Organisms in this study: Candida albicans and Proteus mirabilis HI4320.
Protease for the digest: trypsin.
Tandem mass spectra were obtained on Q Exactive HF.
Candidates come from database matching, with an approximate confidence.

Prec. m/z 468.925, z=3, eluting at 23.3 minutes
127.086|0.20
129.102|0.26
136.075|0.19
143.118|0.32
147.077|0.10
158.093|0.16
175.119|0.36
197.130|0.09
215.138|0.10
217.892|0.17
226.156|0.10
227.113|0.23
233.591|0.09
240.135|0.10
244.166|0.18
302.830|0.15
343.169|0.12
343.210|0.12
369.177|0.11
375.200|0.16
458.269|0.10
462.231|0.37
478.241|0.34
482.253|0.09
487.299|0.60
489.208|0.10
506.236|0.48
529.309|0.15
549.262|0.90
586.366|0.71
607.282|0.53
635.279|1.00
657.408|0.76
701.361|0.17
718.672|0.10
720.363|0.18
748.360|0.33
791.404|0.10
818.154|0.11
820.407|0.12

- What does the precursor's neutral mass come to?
  Neutral mass = 3 × (m/z − 1.00728) = 1403.753 Da.

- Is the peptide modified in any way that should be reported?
  Nope.

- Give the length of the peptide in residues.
  12 residues.

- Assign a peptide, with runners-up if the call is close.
  REGYELAVSRPK
Conf.: near certain

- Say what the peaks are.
  b5 = 635.279, y6 = 657.408, y5 = 586.366, y4 = 487.299, a5 = 607.282, b4 = 506.236, a4 = 478.241, b6 = 748.360, y1-H2O = 129.102, immonium Y = 136.075, a6 = 720.363, y2 = 244.166, b3 = 343.169, int(VSR) = 343.210, y2-H2O = 226.156, b4-NH3 = 489.208

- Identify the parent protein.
  Large ribosomal subunit assembly factor BipA (typA, B4EZC1, Proteus mirabilis), residues 375 to 386.

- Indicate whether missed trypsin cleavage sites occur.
  Yes: after R1 (1 in all).

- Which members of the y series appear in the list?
  y2, y4, y5 and y6.